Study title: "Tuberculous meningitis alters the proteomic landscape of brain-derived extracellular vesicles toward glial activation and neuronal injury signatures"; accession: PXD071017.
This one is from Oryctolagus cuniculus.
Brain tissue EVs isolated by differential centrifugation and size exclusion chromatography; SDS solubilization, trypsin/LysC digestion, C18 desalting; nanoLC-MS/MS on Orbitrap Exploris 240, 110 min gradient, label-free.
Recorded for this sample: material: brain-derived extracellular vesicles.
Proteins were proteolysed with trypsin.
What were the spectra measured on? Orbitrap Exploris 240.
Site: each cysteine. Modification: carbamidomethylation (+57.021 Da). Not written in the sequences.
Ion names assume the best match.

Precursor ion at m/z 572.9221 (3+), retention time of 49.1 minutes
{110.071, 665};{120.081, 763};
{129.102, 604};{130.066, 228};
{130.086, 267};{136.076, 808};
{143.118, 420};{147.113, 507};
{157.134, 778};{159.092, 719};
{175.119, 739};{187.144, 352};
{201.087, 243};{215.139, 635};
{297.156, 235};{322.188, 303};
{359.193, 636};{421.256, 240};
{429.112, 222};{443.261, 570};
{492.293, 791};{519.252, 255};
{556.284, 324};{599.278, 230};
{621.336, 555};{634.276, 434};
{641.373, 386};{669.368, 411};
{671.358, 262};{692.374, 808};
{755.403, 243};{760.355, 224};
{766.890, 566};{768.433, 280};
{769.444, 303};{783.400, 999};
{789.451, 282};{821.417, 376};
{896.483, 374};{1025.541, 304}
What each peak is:
175.12  y1 +R
519.25  y5
634.28  y6 +D
120.08  Imm-F
Peptide: KLEDFMSTMDASGER - tentative
Precursor neutral mass: 1715.744 Da